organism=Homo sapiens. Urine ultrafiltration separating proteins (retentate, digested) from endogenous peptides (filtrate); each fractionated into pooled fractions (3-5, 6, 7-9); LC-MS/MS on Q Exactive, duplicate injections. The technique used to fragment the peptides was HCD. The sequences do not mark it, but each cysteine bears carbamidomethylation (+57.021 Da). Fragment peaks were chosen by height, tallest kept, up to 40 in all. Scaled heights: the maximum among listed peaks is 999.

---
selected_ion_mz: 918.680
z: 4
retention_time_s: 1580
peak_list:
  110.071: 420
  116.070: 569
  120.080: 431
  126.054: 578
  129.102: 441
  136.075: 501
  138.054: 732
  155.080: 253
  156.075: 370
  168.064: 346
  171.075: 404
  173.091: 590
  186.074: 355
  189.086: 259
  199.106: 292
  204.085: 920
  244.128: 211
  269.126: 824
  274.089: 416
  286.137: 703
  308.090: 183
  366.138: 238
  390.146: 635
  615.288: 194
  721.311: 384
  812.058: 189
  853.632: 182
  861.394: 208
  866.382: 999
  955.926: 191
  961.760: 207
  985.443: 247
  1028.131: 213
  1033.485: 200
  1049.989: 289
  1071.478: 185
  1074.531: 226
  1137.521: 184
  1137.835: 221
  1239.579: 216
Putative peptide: LFAEEKAVADTRDQADGSRASVDSGSSEEQGGSSRA via the M+1 peak - 60%
Measured neutral mass: 3670.691 Da (M+1 peak)
Annotated peaks:
  120.080 imm F
  866.382 y26^3
  955.926 y20^2
  1074.531 b10
  1137.521 y34^3